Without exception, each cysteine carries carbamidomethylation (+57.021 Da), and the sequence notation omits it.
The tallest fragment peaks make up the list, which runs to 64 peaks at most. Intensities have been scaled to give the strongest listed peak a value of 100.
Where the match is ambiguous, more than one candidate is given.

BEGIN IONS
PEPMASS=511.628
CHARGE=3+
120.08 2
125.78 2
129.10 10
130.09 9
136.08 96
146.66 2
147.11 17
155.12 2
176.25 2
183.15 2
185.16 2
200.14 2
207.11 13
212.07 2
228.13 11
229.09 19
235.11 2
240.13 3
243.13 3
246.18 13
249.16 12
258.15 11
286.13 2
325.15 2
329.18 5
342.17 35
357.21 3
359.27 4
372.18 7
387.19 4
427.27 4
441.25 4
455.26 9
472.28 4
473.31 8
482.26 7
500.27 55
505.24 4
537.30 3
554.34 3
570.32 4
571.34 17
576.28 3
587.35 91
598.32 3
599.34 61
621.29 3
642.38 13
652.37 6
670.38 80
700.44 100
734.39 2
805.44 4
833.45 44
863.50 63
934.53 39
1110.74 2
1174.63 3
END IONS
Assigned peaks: y1 at 147.11, y2 at 246.18, y3 at 359.27, y4 at 473.31, y5 at 587.35, y6 at 700.44, y7 at 863.50, y8 at 934.53, b2 at 258.15, b3 at 387.19, b4 at 500.27, b5 at 599.34, b6 at 670.38, b7 at 833.45, y1-H2O at 129.10, y1-NH3 at 130.09, y5-NH3 at 570.32, b2-H2O at 240.13, b4-H2O at 482.26, b6-H2O at 652.37, a4 at 472.28, a6 at 642.38, a7 at 805.44, internal-LN-CO at 200.14, internal-AY-CO at 207.11, internal-LN at 228.13, internal-NN at 229.09, internal-AY at 235.11, internal-EL at 243.13, internal-LNN at 342.17, internal-EEL at 372.18, internal-NNIV at 441.25, internal-LNNI at 455.26, Y immonium at 136.08
Call: KEELVAYLNNIVK
ID confidence: 99%
Formula: C70H117N17O21; Calculated monoisotopic mass: 1531.8610 Da; Explained intensity: 91%; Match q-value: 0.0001; Protein's organism: Trichoplusia ni; Residues whose order the peaks leave open: K1-E2

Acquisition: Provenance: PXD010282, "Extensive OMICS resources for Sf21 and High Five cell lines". The study covers Spodoptera frugiperda and Trichoplusia ni. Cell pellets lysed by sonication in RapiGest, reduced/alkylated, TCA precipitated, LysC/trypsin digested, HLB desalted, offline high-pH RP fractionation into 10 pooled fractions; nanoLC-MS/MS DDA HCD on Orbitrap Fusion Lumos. Sample conditions: strain: High Five; material: cells; extract: tryptic peptides, high pH reversed-phase prefractionated; method: MaxQuant Andromeda peak list, HCD FTMS. Proteolytic enzyme: trypsin. Multiply charged fragments may be listed at their singly charged m/z, since the data were charge-deconvoluted.